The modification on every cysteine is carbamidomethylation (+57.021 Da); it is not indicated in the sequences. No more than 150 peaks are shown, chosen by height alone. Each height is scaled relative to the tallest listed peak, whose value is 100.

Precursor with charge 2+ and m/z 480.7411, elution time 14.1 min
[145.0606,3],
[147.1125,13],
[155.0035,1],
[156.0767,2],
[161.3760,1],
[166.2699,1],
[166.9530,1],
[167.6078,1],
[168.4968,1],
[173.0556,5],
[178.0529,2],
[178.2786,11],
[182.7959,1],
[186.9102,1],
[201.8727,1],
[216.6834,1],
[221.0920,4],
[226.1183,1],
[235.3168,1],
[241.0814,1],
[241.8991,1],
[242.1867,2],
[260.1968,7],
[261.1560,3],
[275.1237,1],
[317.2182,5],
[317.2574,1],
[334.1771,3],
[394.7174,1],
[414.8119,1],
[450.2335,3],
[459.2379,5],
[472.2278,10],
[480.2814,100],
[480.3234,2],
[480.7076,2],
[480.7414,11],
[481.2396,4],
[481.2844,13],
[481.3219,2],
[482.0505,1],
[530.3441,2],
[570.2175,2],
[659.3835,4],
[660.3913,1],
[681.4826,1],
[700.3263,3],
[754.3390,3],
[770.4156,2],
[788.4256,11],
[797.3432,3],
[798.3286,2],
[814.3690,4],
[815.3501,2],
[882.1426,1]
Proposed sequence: [Carbamyl]-EEERLNK
Confidence in the match: 80%
Neutral mass: 959.468 Da
Explained peaks: 147.1125 (y1), 261.1560 (y2), 530.3441 (y4), 659.3835 (y5), 788.4256 (y6), 394.7174 (y6^2), 173.0556 (b1), 700.3263 (b5), 814.3690 (b6), 770.4156 (y6-H2O), 570.2175 (b4-NH3), 797.3432 (b6-NH3), 145.0606 (a1), 472.2278 (precursor-NH3^2), 480.7414 (precursor^2), 481.2396 (precursor^2+i), 660.3913 (y5+i)

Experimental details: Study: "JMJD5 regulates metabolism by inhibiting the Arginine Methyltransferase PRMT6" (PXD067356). Species in the dataset: Homo sapiens and Mus musculus. Recorded for this sample: genotype: JMJD5 wild type. Proteins were cut into peptides with trypsin. Fragmentation was carried out by HCD, with Orbitrap Fusion Lumos as the instrument.